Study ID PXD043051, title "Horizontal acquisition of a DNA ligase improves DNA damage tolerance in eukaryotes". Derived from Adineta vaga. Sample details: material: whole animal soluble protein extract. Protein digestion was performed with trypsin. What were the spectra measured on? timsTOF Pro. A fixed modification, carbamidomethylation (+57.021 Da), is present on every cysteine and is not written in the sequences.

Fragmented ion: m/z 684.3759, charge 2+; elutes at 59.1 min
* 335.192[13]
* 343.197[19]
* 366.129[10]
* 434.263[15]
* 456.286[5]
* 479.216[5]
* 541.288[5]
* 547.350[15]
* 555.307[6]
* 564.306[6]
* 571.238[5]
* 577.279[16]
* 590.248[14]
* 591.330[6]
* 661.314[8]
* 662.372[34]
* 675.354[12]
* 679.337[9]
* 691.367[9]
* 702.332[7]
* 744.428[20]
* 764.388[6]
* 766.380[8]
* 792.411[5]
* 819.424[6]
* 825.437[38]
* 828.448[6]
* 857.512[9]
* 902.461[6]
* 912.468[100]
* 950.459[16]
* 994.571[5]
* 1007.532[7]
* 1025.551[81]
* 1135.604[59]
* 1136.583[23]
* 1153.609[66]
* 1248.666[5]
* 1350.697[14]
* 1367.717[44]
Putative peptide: TLQLSYDLVTSK
Confidence in the match: high, 99%
Other candidates: none close
Molecular formula: C61H102N14O21 | Theoretical neutral mass: 1366.7344 Da | Error: +2.1 ppm | Matched intensity: 66% | Bond coverage: 8 of 11 | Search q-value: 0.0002 | Measured neutral mass: 1366.737 Da | Residues the ladder does not order: T1-L2, T10-K12
Interpreted peaks: 912.468 -> y8, 1025.551 -> y9, 1153.609 -> y10, 1135.604 -> y10-H2O, 825.437 -> y7, 662.372 -> y6, 1136.583 -> y10-NH3, 343.197 -> b3, 434.263 -> y4, 547.350 -> y5, 335.192 -> y3, 366.129 -> int(SYD), 1007.532 -> y9-H2O, 456.286 -> b4, 479.216 -> int(LSYD)